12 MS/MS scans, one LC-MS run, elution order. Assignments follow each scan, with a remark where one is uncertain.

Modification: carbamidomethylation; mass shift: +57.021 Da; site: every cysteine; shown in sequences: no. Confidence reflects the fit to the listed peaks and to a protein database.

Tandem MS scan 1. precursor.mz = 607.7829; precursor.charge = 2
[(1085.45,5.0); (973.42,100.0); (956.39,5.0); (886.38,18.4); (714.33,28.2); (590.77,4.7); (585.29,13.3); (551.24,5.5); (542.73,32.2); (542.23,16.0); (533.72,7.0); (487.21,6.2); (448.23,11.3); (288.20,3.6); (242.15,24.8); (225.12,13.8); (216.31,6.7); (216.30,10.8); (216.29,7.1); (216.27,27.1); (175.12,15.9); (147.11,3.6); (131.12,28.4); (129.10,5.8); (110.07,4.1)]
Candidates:
1. IQSGDEHCLR | secure
Assigned peaks:
110.07: imm H
175.12: y1
225.12: b2-NH3
242.15: b2
288.20: y2
448.23: y3
487.21: y8^2
542.23: y9-H2O^2
542.73: y9-NH3^2
551.24: y9^2
585.29: y4
714.33: y5
886.38: y7
956.39: y8-NH3
973.42: y8

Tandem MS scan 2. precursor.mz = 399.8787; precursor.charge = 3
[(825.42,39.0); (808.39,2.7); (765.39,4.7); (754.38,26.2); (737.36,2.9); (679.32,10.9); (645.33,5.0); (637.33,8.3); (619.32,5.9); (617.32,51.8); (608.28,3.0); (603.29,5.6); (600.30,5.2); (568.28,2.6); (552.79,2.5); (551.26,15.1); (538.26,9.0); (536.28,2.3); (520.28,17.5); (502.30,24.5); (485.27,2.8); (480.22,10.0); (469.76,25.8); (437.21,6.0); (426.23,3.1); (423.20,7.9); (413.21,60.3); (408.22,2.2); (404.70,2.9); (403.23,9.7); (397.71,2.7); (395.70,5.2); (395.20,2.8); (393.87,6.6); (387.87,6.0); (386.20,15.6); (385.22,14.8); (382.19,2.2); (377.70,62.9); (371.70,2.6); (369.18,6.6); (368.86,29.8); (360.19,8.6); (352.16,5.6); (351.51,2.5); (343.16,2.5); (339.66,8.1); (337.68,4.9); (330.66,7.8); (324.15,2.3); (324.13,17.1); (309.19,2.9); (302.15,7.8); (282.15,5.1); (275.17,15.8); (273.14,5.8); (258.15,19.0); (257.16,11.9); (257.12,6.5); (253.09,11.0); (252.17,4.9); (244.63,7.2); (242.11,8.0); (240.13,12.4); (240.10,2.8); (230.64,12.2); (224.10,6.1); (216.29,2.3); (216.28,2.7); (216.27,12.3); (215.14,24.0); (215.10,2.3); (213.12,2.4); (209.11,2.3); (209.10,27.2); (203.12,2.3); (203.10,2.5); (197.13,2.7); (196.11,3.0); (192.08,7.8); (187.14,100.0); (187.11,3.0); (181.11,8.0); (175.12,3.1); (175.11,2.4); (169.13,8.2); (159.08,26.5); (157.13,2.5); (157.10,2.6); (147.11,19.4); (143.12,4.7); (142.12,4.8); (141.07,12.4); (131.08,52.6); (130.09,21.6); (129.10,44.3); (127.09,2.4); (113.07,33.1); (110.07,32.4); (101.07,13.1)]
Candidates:
1. GTTIAHDVQQK | secure
Assigned peaks:
101.07: imm Q
110.07: imm H
129.10: y1-H2O
130.09: y1-NH3
131.08: a2
141.07: b2-H2O
147.11: y1
159.08: b2
175.11: TT-CO internal
181.11: AH-CO internal
187.11: DV-CO internal
187.14: TI-CO internal
197.13: TI-H2O internal
203.10: TT internal
209.10: AH internal
215.10: DV internal
215.14: TI internal
242.11: b3-H2O
253.09: HD internal
257.12: QQ internal
257.16: y2-H2O
258.15: y2-NH3
275.17: y2
282.15: b6-H2O^2
324.13: AHD internal
339.66: b7-H2O^2
343.16: DVQ internal
352.16: HDV internal
369.18: y6-NH3^2
377.70: y6^2
385.22: y3-H2O
386.20: y3-NH3
393.87: parent-H2O^3
403.23: y3
404.70: y7-NH3^2
413.21: y7^2
423.20: AHDV internal
426.23: b5-H2O
437.21: IAHD internal
469.76: y8^2
480.22: HDVQ internal
485.27: y4-NH3
502.30: y4
520.28: y9^2
600.30: y5-NH3
617.32: y5
737.36: y6-NH3
754.38: y6
808.39: y7-NH3
825.42: y7

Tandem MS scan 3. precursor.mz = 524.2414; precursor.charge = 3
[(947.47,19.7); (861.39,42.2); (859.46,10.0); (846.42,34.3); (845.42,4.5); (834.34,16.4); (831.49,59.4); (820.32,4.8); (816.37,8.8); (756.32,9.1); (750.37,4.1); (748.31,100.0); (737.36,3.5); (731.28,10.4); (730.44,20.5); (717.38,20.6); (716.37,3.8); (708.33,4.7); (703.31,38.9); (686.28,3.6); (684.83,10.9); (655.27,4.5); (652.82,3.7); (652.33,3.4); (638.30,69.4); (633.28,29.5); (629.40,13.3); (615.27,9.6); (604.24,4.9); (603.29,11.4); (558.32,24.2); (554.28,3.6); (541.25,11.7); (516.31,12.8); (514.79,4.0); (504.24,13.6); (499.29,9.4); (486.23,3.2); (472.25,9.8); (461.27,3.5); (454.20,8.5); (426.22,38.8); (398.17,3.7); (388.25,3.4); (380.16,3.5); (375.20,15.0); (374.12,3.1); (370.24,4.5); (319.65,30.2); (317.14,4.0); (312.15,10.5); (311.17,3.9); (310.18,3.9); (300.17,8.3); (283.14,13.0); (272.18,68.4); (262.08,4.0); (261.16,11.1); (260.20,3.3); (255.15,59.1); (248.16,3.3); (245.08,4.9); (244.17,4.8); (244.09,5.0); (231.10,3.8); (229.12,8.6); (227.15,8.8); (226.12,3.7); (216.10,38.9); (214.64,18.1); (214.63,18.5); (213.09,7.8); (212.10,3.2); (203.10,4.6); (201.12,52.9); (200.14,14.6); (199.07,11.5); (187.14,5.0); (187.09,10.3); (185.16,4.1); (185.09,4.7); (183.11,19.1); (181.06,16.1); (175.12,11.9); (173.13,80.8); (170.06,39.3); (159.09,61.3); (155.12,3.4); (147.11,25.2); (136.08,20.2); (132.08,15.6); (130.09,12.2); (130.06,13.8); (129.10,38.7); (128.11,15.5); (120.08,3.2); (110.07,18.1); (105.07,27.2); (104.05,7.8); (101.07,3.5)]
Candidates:
1. KAEMQDMVPDGHGR | secure
Assigned peaks:
101.07: imm Q
104.05: imm M
110.07: imm H
175.12: y1
183.11: b2-NH3
311.17: b3-H2O
312.15: b3-NH3
319.65: y6^2
426.22: y4
541.25: y5
638.30: y6
686.28: b6-NH3
703.31: b6
737.36: y7
834.34: b7

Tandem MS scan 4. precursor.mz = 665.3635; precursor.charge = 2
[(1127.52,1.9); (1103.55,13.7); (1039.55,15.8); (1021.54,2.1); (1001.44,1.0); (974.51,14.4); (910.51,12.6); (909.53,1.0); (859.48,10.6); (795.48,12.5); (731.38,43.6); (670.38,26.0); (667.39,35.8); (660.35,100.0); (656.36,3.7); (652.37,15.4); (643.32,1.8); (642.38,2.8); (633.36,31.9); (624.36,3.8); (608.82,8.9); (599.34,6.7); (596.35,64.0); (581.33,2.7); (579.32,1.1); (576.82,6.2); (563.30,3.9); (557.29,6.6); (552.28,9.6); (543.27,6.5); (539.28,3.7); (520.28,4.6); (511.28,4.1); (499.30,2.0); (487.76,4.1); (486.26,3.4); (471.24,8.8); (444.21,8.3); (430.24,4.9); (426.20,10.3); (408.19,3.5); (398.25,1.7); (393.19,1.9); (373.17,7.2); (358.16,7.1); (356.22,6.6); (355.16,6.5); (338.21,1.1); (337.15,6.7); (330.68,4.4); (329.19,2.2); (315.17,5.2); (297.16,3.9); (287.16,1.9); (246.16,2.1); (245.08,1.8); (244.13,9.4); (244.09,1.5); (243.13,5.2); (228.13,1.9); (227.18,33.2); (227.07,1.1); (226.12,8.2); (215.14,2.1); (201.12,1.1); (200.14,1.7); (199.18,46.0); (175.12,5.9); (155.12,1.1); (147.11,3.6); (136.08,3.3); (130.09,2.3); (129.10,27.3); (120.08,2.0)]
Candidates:
1. LLEDKAPGIM(+15.99)AR | secure
Assigned peaks:
175.12: y1
199.18: a2
200.14: KA internal
215.14: LE-CO internal
226.12: APG internal
227.07: ED-H2O internal
227.18: b2
243.13: LE internal
244.13: DK internal
245.08: ED internal
246.16: y2
315.17: DKA internal
329.19: y3-CH4SO
330.68: y6^2
338.21: b3-H2O
355.16: EDK-H2O internal
356.22: b3
358.16: LED internal
373.17: EDK internal
393.19: y3
398.25: y8-CH4SO^2
430.24: y8^2
444.21: EDKA internal
471.24: b4
486.26: LEDK internal
487.76: y9^2
499.30: y5-CH4SO
520.28: y10-CH4SO^2
543.27: y10-H2O^2
552.28: y10^2
563.30: y5
576.82: y11-CH4SO^2
581.33: b5-H2O
596.35: y6-CH4SO
599.34: b5
608.82: y11^2
633.36: parent-CH4SO^2
642.38: a6
643.32: y6-NH3
652.37: b6-H2O
656.36: parent-H2O^2
660.35: y6
667.39: y7-CH4SO
670.38: b6
731.38: y7
795.48: y8-CH4SO
859.48: y8
910.51: y9-CH4SO
974.51: y9
1039.55: y10-CH4SO
1103.55: y10

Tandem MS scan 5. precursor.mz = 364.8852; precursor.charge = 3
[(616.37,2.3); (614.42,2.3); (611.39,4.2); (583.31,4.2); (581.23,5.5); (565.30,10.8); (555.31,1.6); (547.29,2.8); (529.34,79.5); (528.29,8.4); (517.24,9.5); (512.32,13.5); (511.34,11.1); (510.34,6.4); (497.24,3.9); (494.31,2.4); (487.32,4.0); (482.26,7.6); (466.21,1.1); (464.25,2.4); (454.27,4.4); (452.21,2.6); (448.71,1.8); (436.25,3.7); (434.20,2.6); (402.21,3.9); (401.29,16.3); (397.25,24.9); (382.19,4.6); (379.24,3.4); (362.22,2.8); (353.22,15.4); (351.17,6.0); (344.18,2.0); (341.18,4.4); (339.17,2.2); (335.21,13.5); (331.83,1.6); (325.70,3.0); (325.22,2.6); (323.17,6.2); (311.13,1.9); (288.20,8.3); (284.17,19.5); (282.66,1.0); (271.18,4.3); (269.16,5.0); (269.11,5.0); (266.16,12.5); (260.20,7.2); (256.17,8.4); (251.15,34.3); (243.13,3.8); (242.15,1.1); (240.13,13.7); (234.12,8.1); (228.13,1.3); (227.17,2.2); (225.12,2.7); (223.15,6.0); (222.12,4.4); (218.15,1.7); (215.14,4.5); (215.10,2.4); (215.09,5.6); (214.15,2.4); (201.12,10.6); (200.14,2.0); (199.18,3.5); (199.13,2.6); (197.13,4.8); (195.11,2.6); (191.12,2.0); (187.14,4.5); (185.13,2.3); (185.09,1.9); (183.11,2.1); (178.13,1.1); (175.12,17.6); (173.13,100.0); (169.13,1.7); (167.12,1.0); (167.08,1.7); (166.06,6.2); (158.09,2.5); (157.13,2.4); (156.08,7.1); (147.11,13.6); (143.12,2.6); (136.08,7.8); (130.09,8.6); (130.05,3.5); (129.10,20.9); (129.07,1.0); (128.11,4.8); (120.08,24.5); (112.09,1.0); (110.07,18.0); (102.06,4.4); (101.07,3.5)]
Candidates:
1. (-17.03)-QKLETILHK | secure
Assigned peaks:
101.07: imm Q
102.06: imm E
110.07: imm H
129.10: y1-H2O
130.09: y1-NH3
147.11: y1
199.13: y3^2
222.12: b2-H2O
240.13: b2
266.16: y2-H2O
284.17: y2
325.22: a3
335.21: b3-H2O
344.18: LET internal
353.22: b3
379.24: y3-H2O
397.25: y3
454.27: a4
464.25: b4-H2O
482.26: b4
510.34: y4
555.31: a5
565.30: b5-H2O
583.31: b5
611.39: y5

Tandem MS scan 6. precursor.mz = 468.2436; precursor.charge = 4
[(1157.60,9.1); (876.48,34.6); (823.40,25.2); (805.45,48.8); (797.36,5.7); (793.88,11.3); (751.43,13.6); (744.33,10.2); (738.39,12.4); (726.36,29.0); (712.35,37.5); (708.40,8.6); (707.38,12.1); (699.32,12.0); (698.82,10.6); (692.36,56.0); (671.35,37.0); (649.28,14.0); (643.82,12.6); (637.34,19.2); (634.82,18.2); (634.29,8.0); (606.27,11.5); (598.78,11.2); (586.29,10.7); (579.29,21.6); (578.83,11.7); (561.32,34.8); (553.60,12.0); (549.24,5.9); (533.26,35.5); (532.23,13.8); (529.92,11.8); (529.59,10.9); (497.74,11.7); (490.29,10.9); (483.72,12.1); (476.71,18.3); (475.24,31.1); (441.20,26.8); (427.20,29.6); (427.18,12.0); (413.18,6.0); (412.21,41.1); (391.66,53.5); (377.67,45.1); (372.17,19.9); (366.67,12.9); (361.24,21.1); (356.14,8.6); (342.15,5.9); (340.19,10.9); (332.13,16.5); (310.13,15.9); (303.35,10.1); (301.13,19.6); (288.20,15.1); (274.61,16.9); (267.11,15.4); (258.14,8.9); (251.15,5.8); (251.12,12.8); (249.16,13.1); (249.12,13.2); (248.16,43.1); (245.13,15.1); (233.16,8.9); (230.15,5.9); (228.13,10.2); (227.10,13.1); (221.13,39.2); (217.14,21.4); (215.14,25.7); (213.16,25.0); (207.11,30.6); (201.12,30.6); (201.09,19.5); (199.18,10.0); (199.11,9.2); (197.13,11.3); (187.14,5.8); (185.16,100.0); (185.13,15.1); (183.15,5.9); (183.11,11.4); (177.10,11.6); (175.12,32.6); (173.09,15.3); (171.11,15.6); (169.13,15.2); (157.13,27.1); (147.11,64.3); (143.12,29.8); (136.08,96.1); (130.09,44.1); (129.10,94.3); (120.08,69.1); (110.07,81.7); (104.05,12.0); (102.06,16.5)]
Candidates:
1. IVAYHESGHALMAELTK | secure
Assigned peaks:
102.06: imm E
104.05: imm M
110.07: imm H
129.10: y1-H2O
130.09: y1-NH3
136.08: imm Y
147.11: y1
185.16: a2
213.16: b2
230.15: y2-H2O
248.16: y2
332.13: MAE internal
361.24: y3
372.17: AYH internal
475.24: y13^3
490.29: y4
497.74: b9^2
529.59: y14^3
529.92: y14^3 isotope
533.26: b10^2
561.32: y5
586.29: y16^3
634.82: y12-H2O^2
643.82: y12^2
692.36: y6
712.35: y13^2
793.88: y14^2
805.45: y7
876.48: y8
1157.60: y11

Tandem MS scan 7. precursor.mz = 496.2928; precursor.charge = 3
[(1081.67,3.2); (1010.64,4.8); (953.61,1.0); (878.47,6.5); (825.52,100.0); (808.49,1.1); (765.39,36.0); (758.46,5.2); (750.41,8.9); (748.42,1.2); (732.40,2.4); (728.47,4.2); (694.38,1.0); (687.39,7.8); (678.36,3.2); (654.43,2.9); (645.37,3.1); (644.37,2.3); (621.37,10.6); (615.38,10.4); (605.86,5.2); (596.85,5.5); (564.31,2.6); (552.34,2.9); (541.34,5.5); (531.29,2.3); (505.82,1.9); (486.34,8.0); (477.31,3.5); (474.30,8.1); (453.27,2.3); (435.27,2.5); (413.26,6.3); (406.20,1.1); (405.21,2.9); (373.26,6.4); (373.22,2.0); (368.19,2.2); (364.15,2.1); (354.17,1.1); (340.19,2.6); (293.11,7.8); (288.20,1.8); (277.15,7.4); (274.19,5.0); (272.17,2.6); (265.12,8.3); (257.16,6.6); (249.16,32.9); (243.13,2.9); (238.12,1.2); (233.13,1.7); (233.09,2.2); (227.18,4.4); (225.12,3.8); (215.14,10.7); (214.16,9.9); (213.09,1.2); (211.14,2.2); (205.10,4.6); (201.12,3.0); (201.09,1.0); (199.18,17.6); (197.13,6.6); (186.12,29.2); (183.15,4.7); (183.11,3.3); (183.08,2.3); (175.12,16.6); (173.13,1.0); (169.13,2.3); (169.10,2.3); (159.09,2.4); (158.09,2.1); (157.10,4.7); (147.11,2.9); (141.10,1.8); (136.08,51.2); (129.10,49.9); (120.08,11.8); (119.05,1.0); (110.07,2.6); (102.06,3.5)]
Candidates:
1. IYEAGKPIELVVR | secure
Assigned peaks:
102.06: imm E
136.08: imm Y
158.09: y1-NH3
175.12: y1
183.08: EA-H2O internal
183.15: PI-CO internal
186.12: GK internal
201.09: EA internal
211.14: PI internal
215.14: IE-CO internal
225.12: IE-H2O internal
243.13: IE internal
249.16: a2
257.16: y2-NH3
265.12: YE-CO internal
274.19: y2
277.15: b2
293.11: YE internal
340.19: PIE internal
364.15: YEA internal
373.26: y3
406.20: b3
413.26: y7^2
453.27: PIEL internal
477.31: y8^2
486.34: y4
505.82: y9^2
541.34: y10^2
552.34: PIELV internal
596.85: y11-H2O^2
605.86: y11^2
615.38: y5
687.39: y12^2
728.47: y6
808.49: y7-NH3
825.52: y7
953.61: y8
1010.64: y9
1081.67: y10

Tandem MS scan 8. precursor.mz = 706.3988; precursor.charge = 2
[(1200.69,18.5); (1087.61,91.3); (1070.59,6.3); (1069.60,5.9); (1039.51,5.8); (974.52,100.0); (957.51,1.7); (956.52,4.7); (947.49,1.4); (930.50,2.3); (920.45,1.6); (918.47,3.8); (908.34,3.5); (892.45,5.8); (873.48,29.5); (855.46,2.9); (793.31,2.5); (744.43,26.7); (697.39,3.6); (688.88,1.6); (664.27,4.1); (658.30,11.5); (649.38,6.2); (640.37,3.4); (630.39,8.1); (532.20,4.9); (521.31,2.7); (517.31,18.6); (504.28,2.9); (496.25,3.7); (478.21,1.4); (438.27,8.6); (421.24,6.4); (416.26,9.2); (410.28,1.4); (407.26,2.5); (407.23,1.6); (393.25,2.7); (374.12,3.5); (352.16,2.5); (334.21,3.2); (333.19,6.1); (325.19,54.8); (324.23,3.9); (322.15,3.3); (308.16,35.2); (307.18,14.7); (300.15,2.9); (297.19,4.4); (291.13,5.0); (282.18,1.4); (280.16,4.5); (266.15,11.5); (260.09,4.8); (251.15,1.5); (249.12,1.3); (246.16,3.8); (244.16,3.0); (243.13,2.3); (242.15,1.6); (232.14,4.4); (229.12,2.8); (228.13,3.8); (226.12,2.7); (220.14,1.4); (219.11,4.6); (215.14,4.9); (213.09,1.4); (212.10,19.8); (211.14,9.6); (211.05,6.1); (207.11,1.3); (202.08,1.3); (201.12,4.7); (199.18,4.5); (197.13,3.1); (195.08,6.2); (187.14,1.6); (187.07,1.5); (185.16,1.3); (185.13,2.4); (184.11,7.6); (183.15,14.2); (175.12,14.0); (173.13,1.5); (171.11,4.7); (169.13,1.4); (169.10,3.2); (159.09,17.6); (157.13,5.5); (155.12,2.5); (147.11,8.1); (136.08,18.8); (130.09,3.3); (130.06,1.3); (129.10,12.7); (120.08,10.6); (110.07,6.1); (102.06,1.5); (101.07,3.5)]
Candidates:
1. NPILTENITGLAR | secure
Assigned peaks:
102.06: imm E
157.13: LA-CO internal
171.11: GL internal
175.12: y1
183.15: PI-CO internal
184.11: a2
185.13: LA internal
187.14: LT-CO internal
195.08: b2-NH3
197.13: LT-H2O internal
211.14: PI internal
212.10: b2
215.14: LT internal
228.13: NI internal
242.15: GLA internal
246.16: y2
297.19: a3
307.18: b3-H2O
308.16: b3-NH3
324.23: PIL internal
325.19: b3
410.28: a4
416.26: y4
421.24: b4-NH3
438.27: b4
517.31: y5
521.31: b5-H2O
630.39: y6
640.37: y12-H2O^2
649.38: y12^2
697.39: parent-H2O^2
744.43: y7
855.46: y8-H2O
873.48: y8
956.52: y9-H2O
974.52: y9
1069.60: y10-H2O
1087.61: y10
1200.69: y11

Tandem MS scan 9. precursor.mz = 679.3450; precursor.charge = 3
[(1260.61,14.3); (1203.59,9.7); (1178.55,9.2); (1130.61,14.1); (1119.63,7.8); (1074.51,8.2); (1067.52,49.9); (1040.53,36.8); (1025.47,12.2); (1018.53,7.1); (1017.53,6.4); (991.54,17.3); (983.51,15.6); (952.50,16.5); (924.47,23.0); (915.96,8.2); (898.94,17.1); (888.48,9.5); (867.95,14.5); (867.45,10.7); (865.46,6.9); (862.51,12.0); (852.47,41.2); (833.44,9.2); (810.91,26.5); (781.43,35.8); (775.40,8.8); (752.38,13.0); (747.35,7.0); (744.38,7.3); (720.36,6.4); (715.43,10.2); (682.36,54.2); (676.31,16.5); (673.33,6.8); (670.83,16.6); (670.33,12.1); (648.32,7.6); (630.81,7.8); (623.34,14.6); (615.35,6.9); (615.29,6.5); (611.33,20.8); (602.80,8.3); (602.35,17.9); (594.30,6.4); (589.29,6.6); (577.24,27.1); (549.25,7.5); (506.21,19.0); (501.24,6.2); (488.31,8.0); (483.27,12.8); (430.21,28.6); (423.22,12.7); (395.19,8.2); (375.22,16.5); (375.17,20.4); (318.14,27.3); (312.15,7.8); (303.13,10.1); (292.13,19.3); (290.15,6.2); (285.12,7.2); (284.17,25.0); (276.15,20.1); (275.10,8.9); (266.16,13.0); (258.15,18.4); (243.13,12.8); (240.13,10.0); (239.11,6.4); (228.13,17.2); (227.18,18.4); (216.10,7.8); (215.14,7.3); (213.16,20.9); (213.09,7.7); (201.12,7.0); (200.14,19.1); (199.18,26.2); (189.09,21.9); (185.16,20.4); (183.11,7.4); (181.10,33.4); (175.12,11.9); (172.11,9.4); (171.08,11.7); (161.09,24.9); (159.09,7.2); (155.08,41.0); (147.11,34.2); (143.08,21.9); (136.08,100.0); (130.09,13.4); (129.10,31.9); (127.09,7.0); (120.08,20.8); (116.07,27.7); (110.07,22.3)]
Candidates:
1. STNLDEEQKEFINIVEK | secure
Assigned peaks:
120.08: imm F
129.10: y1-H2O
130.09: y1-NH3
147.11: y1
161.09: a2
171.08: b2-H2O
189.09: b2
258.15: y2-H2O
276.15: y2
285.12: b3-H2O
303.13: b3
375.22: y3
488.31: y4
602.35: y5
615.35: y10-H2O^2
673.33: parent-H2O^3
715.43: y6
744.38: y12-H2O^2
810.91: y13^2
862.51: y7
867.45: y14^2
867.95: y14^2 isotope
915.96: y15-NH3^2
924.47: y15^2
991.54: y8
1119.63: y9

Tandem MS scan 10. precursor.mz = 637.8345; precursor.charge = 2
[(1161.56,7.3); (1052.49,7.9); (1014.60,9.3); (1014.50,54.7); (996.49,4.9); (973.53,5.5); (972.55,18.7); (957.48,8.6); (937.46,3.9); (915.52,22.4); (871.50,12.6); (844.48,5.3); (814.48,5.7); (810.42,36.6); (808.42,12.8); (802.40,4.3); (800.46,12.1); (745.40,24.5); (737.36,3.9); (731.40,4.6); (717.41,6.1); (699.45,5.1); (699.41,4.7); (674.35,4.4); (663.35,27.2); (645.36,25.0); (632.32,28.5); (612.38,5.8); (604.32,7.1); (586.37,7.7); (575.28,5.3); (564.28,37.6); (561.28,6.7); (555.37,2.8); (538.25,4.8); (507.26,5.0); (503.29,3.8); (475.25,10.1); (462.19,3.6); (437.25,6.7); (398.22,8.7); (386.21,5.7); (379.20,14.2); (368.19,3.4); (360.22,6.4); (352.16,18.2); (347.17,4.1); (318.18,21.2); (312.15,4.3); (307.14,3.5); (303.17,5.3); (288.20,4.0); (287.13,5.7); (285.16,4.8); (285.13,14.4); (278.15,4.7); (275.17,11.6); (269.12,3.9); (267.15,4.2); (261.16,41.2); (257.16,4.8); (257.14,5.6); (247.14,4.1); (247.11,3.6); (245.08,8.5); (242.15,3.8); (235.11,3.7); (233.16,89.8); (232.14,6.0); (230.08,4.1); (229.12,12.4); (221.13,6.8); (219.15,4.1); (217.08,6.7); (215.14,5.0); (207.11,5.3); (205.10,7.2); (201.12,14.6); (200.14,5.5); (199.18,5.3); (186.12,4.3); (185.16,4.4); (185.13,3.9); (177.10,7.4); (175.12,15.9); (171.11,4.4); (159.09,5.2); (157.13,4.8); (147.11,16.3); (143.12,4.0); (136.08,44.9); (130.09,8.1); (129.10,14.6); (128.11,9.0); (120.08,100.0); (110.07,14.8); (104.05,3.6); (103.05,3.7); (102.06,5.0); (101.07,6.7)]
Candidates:
1. LFGFFVGQTMK | secure
Assigned peaks:
101.07: imm Q
104.05: imm M
120.08: imm F
129.10: y1-H2O
130.09: y1-NH3
147.11: y1
177.10: FG-CO internal
205.10: FG internal
219.15: FV-CO internal
233.16: a2
247.14: FV internal
261.16: b2
269.12: GQT-H2O internal
278.15: y2
285.16: VGQ internal
287.13: GQT internal
318.18: b3
352.16: FGF internal
379.20: y3
386.21: VGQT internal
507.26: y4
564.28: y5
663.35: y6
810.42: y7
957.48: y8
996.49: y9-H2O
1014.50: y9

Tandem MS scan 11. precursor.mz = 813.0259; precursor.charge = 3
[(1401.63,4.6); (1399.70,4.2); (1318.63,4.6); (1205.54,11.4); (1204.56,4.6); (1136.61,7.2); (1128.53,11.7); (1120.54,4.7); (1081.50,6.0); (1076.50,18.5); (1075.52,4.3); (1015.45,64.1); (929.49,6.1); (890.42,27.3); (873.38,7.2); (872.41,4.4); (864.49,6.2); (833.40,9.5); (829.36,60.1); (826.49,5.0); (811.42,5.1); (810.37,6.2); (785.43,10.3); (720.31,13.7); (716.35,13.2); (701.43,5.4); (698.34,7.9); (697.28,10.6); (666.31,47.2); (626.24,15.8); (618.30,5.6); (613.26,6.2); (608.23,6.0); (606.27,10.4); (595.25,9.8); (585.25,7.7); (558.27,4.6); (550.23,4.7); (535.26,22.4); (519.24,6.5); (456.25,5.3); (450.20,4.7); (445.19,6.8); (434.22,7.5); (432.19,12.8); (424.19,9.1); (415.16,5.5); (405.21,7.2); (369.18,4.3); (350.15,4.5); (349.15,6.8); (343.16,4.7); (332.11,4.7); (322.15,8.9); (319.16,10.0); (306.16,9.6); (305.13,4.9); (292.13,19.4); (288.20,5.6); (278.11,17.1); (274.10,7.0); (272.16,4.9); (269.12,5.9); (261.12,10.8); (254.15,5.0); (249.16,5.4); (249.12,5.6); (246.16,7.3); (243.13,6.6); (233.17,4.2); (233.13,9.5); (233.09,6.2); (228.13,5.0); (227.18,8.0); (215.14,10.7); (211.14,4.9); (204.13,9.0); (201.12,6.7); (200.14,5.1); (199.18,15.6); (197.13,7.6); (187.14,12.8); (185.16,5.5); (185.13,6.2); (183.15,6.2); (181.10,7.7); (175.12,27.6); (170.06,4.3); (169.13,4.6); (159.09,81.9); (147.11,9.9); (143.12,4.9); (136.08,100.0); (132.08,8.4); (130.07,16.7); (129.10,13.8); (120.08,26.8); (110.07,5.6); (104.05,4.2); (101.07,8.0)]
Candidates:
1. YNATYPYYSDAIWYMTQMR | secure
Assigned peaks:
101.07: imm Q
104.05: imm M
136.08: imm Y
159.09: imm W
175.12: y1
185.13: AI internal
233.13: YP-CO internal
261.12: YP internal
274.10: SDA internal
278.11: b2
306.16: y2
322.15: WY-CO internal
349.15: b3
350.15: WY internal
424.19: YPY internal
432.19: b4-H2O
434.22: y3
450.20: b4
535.26: y4
595.25: b5-H2O
613.26: b5
626.24: PYYSD internal
666.31: y5
697.28: PYYSDA internal
829.36: y6
873.38: b7
1015.45: y7
1128.53: y8
1401.63: y11

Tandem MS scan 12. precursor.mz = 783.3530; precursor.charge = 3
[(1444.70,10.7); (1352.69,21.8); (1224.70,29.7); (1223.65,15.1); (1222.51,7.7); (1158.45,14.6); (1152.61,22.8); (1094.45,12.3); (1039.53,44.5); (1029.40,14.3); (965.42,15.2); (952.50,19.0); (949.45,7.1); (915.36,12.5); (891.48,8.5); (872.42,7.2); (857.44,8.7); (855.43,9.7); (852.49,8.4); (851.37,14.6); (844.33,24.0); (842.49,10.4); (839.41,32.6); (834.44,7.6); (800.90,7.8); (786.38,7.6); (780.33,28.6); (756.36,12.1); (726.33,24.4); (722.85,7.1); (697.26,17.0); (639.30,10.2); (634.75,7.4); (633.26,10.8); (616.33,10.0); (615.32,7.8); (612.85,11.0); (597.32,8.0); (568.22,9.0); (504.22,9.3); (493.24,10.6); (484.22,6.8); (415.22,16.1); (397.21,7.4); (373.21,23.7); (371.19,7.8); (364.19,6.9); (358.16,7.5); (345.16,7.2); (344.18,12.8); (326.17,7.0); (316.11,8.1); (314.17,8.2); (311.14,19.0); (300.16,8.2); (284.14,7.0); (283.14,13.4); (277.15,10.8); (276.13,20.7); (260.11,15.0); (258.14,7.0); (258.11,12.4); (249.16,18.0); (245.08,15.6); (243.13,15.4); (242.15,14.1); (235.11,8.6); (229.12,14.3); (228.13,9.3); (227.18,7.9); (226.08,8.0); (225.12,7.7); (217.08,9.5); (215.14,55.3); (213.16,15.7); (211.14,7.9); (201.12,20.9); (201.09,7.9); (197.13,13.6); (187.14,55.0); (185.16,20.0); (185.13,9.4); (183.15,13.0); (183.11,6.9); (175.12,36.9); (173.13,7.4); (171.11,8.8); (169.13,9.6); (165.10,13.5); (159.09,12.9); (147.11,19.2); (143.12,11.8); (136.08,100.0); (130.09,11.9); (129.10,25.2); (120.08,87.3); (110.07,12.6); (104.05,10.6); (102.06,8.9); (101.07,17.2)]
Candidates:
1. FQSLYFYLQENAFEM(+15.99)MDR | uncertain
2. FQSLYFYLQENAFEMM(+15.99)DR | uncertain
Assigned peaks, assuming the first:
101.07: imm Q
102.06: imm E
104.05: imm M
120.08: imm F
136.08: imm Y
175.12: y1
276.13: b2
345.16: b3-H2O
364.19: SLY internal
371.19: LQE internal
504.22: y4-CH4SO
568.22: y4
633.26: y5-CH4SO
634.75: y10-H2O^2
639.30: b5
697.26: y5
780.33: y6-CH4SO
786.38: b6
844.33: y6
851.37: y7-CH4SO
915.36: y7
949.45: b7
965.42: y8-CH4SO
1029.40: y8
1094.45: y9-CH4SO
1158.45: y9
1222.51: y10-CH4SO

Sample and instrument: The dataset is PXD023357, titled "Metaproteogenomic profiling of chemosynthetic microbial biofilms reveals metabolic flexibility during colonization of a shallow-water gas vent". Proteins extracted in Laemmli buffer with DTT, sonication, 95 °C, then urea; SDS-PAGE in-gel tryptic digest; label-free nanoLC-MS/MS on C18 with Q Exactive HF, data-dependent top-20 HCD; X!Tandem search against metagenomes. Experimental condition: organism: microbial mat metagenome (Epsilon- and Gammaproteobacteria); material: filamentous microbial biofilm; setting: shallow-water marine gas vent, about 3 m depth; extract: total protein, Laemmli buffer and urea, in-gel trypsin digest; method: label-free nanoLC-MS/MS, C18, Q Exactive HF, data-dependent acquisition. For digestion, trypsin was used.